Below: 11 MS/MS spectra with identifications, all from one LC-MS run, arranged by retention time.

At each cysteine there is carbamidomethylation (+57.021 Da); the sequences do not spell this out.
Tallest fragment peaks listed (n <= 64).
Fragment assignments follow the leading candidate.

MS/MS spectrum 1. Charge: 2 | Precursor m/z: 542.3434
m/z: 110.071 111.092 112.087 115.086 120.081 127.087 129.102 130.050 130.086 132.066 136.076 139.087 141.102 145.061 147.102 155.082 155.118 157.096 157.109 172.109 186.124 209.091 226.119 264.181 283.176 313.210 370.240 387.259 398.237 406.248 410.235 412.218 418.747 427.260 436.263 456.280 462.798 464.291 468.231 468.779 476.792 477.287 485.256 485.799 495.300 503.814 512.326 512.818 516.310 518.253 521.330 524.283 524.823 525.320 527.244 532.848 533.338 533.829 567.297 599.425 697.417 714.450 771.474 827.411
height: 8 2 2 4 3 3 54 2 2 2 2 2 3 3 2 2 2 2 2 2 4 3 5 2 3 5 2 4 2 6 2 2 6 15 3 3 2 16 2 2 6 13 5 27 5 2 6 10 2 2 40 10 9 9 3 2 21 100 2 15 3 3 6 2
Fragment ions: 599.425 y5, 714.450 y6 +D, 771.474 y7 +G, 464.291 y8++ +R, 313.210 b2 +RR, 485.256 b4 +GD, 697.417 b6 +VL, 427.260 b7++ +R, 476.792 b8++ +V, 468.231 b4-NH3, 567.297 b5-NH3, 418.747 b7-NH3++, 533.338 prec-H2O++, 533.829 prec-NH3++, 112.087 R-NH3 immonium
What it could be:
* RRGDVLRVL (99%)
Elemental formula: C46H86N18O12
Bonds covered: 7 of 8
Protein match: Embryonal Fyn-associated substrate (EFS, O43281)

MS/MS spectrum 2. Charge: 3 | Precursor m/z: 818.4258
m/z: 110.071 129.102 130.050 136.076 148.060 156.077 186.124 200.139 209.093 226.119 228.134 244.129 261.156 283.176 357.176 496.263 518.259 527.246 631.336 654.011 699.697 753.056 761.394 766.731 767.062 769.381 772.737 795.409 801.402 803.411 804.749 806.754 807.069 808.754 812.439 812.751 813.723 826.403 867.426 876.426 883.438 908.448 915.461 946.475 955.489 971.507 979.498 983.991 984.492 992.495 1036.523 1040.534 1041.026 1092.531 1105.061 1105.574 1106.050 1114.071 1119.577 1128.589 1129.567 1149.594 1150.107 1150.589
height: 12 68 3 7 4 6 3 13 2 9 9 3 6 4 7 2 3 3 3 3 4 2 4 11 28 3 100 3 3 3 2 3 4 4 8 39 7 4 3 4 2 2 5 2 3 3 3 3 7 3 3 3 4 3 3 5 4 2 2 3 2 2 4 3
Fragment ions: 156.077 y1 +H, 496.263 y4 +SPR, 992.495 y17++, 699.697 y18+++ +L, 228.134 b2 +NL, 357.176 b3 +E, 979.498 b17++, 1149.594 b20++ +SPR, 1092.531 y10-NH3, 876.426 y15-NH3++, 983.991 y17-NH3++, 1040.534 y18-NH3++, 1105.061 y19-NH3++, 200.139 a2, 812.751 prec-NH3+++, 110.071 H immonium, 984.492 y17-NH3++ isotope
What it could be:
* NLELSKFRMPQPSSGRESPRH (90%)
Elemental formula: C104H169N35O32S
Bonds covered: 5 of 20
Protein match: NADH dehydrogenase [ubiquinone] flavoprotein 3, mitochondrial (NDUFV3, P56181)

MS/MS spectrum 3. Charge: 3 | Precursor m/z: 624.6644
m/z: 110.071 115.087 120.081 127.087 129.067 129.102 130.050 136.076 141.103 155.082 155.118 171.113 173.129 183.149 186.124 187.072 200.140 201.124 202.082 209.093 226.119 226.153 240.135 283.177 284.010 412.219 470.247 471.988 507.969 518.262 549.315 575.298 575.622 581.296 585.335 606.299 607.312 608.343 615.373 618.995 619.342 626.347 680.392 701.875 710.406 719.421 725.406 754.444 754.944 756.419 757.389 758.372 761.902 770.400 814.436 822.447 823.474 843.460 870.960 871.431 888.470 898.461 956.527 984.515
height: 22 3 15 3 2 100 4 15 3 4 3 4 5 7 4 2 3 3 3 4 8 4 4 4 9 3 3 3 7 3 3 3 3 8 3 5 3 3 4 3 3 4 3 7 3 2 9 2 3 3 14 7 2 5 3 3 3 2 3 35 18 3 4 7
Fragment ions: 626.347 y5, 725.406 y6 +V, 888.470 y7 +Y, 758.372 y13++, 201.124 b2 +SL, 585.335 b5 +RVE, 757.389 b7 +GD, 871.431 b8 +N, 984.515 b9 +I, 701.875 b12++ +YVR, 770.400 b13++ +H, 870.960 b15++ +SN, 607.312 y10-NH3++, 761.902 b13-NH3++, 173.129 a2, 618.995 prec-NH3+++, 110.071 H immonium, 136.076 Y immonium
What it could be:
* SLRVEGDNIYVRHSNL (99%)
Elemental formula: C80H130N26O26
Bonds covered: 11 of 15
Protein match: Band 4.1-like protein 2 (EPB41L2, O43491)

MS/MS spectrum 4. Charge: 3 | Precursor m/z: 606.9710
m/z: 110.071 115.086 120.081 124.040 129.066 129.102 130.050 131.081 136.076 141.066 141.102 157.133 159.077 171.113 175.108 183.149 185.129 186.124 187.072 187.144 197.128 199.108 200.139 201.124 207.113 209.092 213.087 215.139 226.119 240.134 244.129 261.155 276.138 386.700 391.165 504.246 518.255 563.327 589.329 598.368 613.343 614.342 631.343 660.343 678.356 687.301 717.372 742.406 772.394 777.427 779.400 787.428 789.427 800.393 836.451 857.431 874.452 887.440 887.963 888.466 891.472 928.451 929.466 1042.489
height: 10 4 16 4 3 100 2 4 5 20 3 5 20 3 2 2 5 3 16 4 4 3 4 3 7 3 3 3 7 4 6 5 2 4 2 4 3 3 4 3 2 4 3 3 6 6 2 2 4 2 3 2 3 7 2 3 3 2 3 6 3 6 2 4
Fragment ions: 175.108 y2 +GV, 563.327 y5 +M[Oxidation]KI, 678.356 y6 +D, 777.427 y7 +V, 891.472 y8 +N, 874.452 y15++, 187.072 b2 +AD, 687.301 b6, 800.393 b7 +L, 928.451 b8 +Q, 1042.489 b9 +N, 660.343 y6-H2O, 159.077 a2, 772.394 a7, 391.165 int(DM[Oxidation]K)
What it could be:
* ADETRNLQNVDM[Oxidation]KIGV (99%)
Elemental formula: C74H127N23O28S
Bonds covered: 9 of 15
Protein match: CD44 antigen (CD44, P16070)

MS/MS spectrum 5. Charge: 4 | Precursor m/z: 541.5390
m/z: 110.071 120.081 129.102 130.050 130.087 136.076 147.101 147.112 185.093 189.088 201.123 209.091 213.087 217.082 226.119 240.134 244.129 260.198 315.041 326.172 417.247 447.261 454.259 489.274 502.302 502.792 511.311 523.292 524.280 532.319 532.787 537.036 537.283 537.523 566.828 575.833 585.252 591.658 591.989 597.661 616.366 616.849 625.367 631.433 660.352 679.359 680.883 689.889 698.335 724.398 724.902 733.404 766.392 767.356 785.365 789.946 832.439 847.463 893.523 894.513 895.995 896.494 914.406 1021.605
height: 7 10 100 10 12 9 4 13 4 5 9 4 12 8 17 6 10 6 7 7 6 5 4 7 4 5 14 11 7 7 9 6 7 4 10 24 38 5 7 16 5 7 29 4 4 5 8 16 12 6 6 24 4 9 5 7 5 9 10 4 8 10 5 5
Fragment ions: 147.112 y1 +K, 260.198 y2 +L, 631.433 y5 +RSK, 893.523 y7 +FD, 447.261 y7++, 1021.605 y8 +K, 511.311 y8++, 575.833 y9++ +E, 625.367 y10++ +V, 417.247 y10+++, 689.889 y11++ +E, 733.404 y12++ +S, 489.274 y12+++, 789.946 y13++ +L, 847.463 y14++ +D, 895.995 y15++ +P, 597.661 y15+++, 130.050 b1 +[Acetyl]-S, 585.252 b5, 698.335 b6 +L, 785.365 b7 +S, 914.406 b8 +E, 129.102 y1-H2O, 130.087 y1-NH3, 502.302 y8-H2O++, 502.792 y8-NH3++, 566.828 y9-H2O++, 616.366 y10-H2O++, 616.849 y10-NH3++, 680.883 y11-H2O++, 724.398 y12-H2O++, 767.356 b7-H2O, 217.082 a2, 537.036 prec-H2O++++, 537.283 prec-NH3++++, 185.093 int(PD-CO), 201.123 int(LS), 213.087 int(PD), 244.129 int(DK), 326.172 int(PDL), 120.081 F immonium, 724.902 y12-H2O++ isotope, 896.494 y15++ isotope
What it could be:
* [Acetyl]-SDKPDLSEVEKFDRSKLK (99%)
Elemental formula: C94H155N25O33
Bonds covered: 13 of 17
Protein match: Thymosin beta-15A (TMSB15A, P0CG34)

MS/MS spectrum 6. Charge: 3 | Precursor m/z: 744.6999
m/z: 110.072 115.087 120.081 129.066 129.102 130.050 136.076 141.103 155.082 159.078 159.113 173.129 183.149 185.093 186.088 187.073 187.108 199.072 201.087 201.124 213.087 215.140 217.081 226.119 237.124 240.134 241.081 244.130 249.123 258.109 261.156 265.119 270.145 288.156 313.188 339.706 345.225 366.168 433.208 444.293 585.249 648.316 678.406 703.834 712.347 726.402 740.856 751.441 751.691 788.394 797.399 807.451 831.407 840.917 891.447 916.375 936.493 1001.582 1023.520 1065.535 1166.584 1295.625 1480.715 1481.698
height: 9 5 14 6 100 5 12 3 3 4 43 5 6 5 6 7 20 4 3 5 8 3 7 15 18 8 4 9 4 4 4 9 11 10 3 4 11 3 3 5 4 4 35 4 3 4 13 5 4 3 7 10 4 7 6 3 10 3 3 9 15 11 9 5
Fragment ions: 345.225 y3 +RVA, 444.293 y4 +V, 678.406 y6 +PH, 339.706 y6++, 807.451 y7 +E, 936.493 y8 +E, 1065.535 y9 +E, 1166.584 y10 +T, 1295.625 y11 +E, 648.316 y11++, 712.347 y12++ +Q, 1480.715 y13 +G, 740.856 y13++, 797.399 y14++ +L, 840.917 y15++ +S, 891.447 y16++ +T, 187.108 b2 +SV, 288.156 b3 +T, 703.834 y12-NH3++, 788.394 y14-H2O++, 270.145 b3-H2O, 433.208 b4-H2O, 159.113 a2, 173.129 int(VT-CO), 186.088 int(GQ), 201.124 int(VT), 237.124 int(TY-CO), 258.109 int(QE), 265.119 int(TY), 366.168 int(TYT), 110.072 H immonium, 136.076 Y immonium
What it could be:
* SVTYTSLGQETEEEPHVRVA (99%)
Elemental formula: C95H150N26O36
Bonds covered: 15 of 19
Protein match: Solute carrier family 35 member F1 (SLC35F1, Q5T1Q4)

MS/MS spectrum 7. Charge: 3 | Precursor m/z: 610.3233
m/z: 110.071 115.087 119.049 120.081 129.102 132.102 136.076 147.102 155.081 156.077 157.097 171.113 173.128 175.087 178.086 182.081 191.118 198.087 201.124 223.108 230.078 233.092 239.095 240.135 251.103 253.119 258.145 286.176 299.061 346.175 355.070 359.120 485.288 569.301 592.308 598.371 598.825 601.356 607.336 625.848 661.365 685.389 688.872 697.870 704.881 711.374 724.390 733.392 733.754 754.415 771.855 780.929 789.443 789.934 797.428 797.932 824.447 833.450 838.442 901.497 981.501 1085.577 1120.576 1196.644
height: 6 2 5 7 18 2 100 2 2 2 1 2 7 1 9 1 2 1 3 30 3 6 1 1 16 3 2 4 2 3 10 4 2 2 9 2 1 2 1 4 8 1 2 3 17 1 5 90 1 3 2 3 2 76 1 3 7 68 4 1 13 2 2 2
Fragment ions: 253.119 y2 +YA, 981.501 y9, 569.301 y10++ +R, 625.848 y11++ +L, 661.365 y12++ +A, 704.881 y13++ +S, 733.392 y14++ +G, 789.934 y15++ +L, 833.450 y16++ +S, 251.103 b2 +YS, 688.872 b13++, 592.308 y5-NH3, 1120.576 y10-NH3, 724.390 y14-H2O++, 780.929 y15-H2O++, 824.447 y16-H2O++, 233.092 b2-H2O, 346.175 b3-H2O, 223.108 a2, 171.113 int(LG), 173.128 int(SL-CO), 201.124 int(SL), 240.135 int(SLG-H2O), 258.145 int(SLG), 136.076 Y immonium
What it could be:
* YSLGSALRPSTSRSLYA (99%)
Elemental formula: C80H129N23O26
Bonds covered: 10 of 16
Protein match: Vimentin (VIM, P08670)

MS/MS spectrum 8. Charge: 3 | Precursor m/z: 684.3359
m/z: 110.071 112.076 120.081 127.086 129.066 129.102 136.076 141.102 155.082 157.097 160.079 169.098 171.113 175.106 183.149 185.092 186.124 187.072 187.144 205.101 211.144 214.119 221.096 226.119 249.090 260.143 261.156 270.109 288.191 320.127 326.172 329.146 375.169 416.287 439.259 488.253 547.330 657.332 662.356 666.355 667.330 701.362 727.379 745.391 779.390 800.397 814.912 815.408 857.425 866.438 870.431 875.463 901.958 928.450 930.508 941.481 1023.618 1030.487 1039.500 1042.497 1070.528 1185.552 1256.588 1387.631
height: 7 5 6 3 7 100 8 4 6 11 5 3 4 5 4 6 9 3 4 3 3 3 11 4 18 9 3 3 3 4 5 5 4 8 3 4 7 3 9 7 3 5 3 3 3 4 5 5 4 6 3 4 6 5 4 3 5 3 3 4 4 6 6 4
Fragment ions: 175.106 y2 +GV, 288.191 y3 +I, 416.287 y4 +K, 547.330 y5 +M, 662.356 y6 +D, 875.463 y8 +NV, 866.438 y15++, 901.958 y16++ +A, 249.090 b2 +M[Oxidation]T, 320.127 b3 +A, 157.097 y2-H2O, 857.425 y15-H2O++, 185.092 b2-CH4SO, 221.096 a2, 329.146 int(NVD), 375.169 int(DMK), 488.253 int(DMKI)
What it could be:
* M[Oxidation]TADETRNLQNVDMKIGV (90%)
Elemental formula: C83H143N25O31S2
Bonds covered: 8 of 17
Protein match: CD44 antigen (CD44, P16070)

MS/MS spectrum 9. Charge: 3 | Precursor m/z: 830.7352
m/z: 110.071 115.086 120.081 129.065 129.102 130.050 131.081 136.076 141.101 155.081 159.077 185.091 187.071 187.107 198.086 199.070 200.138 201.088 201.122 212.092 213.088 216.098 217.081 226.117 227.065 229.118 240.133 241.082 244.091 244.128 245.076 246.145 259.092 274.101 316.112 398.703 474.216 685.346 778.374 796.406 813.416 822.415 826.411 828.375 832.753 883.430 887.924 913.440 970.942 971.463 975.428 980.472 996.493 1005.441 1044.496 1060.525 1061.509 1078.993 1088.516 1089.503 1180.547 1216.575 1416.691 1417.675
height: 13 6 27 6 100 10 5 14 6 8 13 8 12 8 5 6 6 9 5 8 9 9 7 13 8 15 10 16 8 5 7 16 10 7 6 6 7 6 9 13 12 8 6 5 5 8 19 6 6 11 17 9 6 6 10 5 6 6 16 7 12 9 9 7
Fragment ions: 246.145 y2 +NL, 244.091 b2 +NE, 975.428 b8, 1088.516 b9 +I, 1216.575 b10 +Q, 1416.691 b12 +SL, 887.924 b15++ +KDD, 229.118 y2-NH3, 227.065 b2-NH3, 971.463 b17-NH3++, 1078.993 b19-NH3++, 216.098 a2, 1060.525 a9, 120.081 F immonium
What it could be:
* NEEQRNGFIQSLKDDPSQSANL (90%)
Elemental formula: C103H164N32O40
Bonds covered: 7 of 21
Protein match: Immunoglobulin G-binding protein A (spa, P38507)

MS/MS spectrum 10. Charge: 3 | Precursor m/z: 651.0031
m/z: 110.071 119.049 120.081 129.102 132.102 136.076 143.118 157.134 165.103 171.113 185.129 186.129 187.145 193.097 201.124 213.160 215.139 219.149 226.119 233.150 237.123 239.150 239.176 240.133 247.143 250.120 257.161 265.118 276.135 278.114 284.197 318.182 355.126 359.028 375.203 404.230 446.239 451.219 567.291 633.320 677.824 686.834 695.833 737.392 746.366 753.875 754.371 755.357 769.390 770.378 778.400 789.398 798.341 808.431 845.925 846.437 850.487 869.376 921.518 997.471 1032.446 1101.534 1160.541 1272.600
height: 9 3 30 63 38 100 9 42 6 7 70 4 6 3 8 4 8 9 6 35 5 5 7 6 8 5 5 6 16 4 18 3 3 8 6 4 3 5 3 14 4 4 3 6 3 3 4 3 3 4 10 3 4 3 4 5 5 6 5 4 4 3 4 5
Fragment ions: 132.102 y1 +L, 233.150 y2 +T, 185.129 b2 +IA, 284.197 b3 +V, 850.487 b7, 921.518 b8 +A, 778.400 b14++, 215.139 y2-H2O, 769.390 b14-H2O++, 157.134 a2, 143.118 int(AV-CO), 171.113 int(AV), 219.149 int(VF-CO), 237.123 int(YT-CO), 247.143 int(VF), 250.120 int(YN-CO), 257.161 int(QK), 265.118 int(YT), 276.135 int(FQ), 278.114 int(YN), 318.182 int(AVF), 375.203 int(VFQ), 404.230 int(FQK), 446.239 int(AVFQ), 567.291 int(FQKY), 120.081 F immonium, 136.076 Y immonium
What it could be:
* IAVFQKYAGKDGYNYTL (90%)
Elemental formula: C92H135N21O26
Bonds covered: 7 of 16
Protein match: Protein S100-A11 (S100A11, P31949)

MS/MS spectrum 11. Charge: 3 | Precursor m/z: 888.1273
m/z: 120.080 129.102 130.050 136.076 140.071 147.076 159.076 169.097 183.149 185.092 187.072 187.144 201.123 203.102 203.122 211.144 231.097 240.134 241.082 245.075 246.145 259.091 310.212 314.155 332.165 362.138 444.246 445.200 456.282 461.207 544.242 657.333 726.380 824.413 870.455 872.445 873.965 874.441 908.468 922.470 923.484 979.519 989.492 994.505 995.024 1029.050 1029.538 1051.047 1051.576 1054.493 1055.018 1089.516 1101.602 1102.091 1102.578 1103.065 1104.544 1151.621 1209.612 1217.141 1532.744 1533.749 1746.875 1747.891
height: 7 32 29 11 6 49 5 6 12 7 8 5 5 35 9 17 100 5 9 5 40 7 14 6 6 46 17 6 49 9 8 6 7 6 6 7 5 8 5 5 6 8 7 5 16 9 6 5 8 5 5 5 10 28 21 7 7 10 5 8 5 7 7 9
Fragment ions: 147.076 y1 +Q, 246.145 y2 +V, 456.282 y4 +PI, 231.097 b2 +TE, 362.138 b3 +M, 461.207 b4 +V, 130.050 y1-NH3, 544.242 b5-H2O, 657.333 b6-H2O, 203.102 a2, 159.076 int(AS), 183.149 int(PI-CO), 187.072 int(DA), 201.123 int(VT), 211.144 int(PI), 310.212 int(VPI), 314.155 int(MVT-H2O), 332.165 int(MVT)
What it could be:
* TEMVTISDASQRTEISTKEVPIVQ (90%)
Elemental formula: C112H192N30O42S
Bonds covered: 6 of 23
Protein match: Band 4.1-like protein 2 (EPB41L2, O43491)

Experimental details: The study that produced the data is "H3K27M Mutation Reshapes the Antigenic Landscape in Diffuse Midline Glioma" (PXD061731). Source organism: Homo sapiens. The study asks how the H3K27M histone mutation shapes HLA class I peptide presentation in paediatric diffuse midline glioma. Patient-derived H3K27M-mutant cell lines and isogenic lines with the mutant allele knocked out were profiled by immunopeptidomics, basal and after IFN-gamma stimulation. This subset holds the untreated BT245 parental and knockout samples, each as two acetonitrile fraction pools. Cell pellets lysed in CHAPS buffer; HLA-I complexes immunoprecipitated with W6/32 on magnetic protein A beads; acid elution, C18 cleanup, stepwise acetonitrile fractions pooled into three pools; nanoLC C18 90-min gradient, Orbitrap Exploris 480 DDA, HCD. The peptides were measured without protease digestion. Run on Orbitrap Exploris 480, fragmented with HCD.